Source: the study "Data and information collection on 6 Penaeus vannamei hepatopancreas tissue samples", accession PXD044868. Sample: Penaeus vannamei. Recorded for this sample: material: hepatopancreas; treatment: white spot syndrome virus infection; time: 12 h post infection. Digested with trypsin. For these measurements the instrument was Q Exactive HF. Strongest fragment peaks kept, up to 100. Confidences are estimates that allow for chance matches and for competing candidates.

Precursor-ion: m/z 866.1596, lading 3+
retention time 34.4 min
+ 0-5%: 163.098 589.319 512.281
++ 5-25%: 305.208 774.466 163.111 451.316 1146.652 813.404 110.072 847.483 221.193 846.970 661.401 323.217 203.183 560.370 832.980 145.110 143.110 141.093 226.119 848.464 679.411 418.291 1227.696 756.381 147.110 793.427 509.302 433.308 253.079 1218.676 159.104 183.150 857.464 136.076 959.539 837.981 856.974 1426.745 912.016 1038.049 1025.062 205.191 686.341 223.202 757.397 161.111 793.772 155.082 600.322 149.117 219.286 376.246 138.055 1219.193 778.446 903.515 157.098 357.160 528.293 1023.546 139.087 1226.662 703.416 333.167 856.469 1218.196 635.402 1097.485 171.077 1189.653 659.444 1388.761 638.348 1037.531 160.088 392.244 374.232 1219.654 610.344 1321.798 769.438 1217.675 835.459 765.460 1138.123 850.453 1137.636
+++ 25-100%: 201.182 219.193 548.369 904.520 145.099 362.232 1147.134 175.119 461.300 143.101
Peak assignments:
548.369  y2
904.520  y5
362.232  b1
461.300  b2
774.466  b5
451.316  y1
110.072  immonium H
846.970  b10^2+
661.401  b7^2+
560.370  b3
679.411  y3
433.308  a2
959.539  b12^2+
837.981  b10-18^2+
912.016  y10^2+
1025.062  b13^2+
778.446  b9^2+
357.160  internal PQM
659.444  b4
638.348  y8^2+
1321.798  b7
769.438  b9-18^2+
Putative peptide: [iTRAQ8plex]-GVVVDK[iTRAQ8plex]DFSHPQMPK[iTRAQ8plex] [confident]
Calculated monoisotopic mass: 2595.4611 Da; Precursor error: -1.6 ppm; Share of listed intensity explained: 29%; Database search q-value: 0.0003; Protein match: T-complex protein 1 subunit epsilon (C7M84_020923, A0A3R7P4W6); Protein positions: 227-241